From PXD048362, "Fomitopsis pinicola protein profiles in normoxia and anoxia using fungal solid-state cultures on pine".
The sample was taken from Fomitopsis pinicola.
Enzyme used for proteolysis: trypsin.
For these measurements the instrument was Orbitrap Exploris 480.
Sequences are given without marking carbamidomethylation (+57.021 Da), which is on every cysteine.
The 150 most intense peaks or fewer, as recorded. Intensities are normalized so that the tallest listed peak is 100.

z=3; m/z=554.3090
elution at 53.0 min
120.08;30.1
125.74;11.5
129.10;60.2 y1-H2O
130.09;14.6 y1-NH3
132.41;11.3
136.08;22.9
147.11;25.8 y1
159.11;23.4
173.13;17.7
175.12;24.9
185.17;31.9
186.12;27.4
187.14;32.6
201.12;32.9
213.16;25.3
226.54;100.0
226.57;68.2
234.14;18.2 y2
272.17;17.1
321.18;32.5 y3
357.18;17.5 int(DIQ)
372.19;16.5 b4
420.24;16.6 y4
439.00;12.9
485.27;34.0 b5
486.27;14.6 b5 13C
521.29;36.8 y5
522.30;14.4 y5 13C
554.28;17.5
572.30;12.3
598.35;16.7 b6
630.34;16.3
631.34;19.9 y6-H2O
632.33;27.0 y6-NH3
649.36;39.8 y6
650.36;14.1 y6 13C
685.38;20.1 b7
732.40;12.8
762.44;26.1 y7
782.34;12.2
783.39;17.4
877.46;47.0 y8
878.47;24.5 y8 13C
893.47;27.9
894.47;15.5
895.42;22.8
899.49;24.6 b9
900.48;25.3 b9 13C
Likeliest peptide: AGKDILSVDIQTVSSK
Confidence: 99%
Elemental formula: C71H125N19O26 | Theoretical neutral mass: 1659.9043 Da | Mass error: +0.5 ppm | Explained intensity: 48% | Backbone bonds with an ion: 12 of 15 | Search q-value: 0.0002 | Residues whose order the peaks leave open: A1-D4